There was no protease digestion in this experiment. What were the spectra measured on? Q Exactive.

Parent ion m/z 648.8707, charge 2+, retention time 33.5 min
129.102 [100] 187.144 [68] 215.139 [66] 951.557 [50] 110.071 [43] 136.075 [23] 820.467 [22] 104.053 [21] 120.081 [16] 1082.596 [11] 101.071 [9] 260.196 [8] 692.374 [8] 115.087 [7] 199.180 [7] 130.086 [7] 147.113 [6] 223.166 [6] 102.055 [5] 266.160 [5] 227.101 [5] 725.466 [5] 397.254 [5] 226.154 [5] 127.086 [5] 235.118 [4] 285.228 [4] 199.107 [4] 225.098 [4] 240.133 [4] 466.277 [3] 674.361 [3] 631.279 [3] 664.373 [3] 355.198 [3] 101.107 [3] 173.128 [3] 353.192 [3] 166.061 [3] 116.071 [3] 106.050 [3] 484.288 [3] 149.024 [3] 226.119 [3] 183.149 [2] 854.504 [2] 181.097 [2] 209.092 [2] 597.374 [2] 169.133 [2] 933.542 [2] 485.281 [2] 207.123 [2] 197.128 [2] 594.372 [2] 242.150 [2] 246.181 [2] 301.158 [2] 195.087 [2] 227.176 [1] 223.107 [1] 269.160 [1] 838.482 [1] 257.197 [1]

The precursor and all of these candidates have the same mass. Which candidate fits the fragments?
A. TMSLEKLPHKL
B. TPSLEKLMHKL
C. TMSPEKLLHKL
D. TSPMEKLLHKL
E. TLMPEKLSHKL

Candidate E.

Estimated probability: 99%
Peaks accounted for:
187.144  a2
215.139  b2
951.557  y8
110.071  imm H
104.053  imm M
1082.596  y9
260.196  y2
692.374  internal-PEKLSH
102.055  imm E
266.160  internal-HK
227.101  internal-PE
725.466  y6
397.254  y3
199.107  internal-PE-CO
225.098  internal-SH
466.277  y4-H2O
355.198  internal-PEK
101.107  imm K
353.192  internal-SHK
484.288  y4
854.504  y7
209.092  internal-PE-H2O
597.374  y5
933.542  y8-H2O
197.128  b2-H2O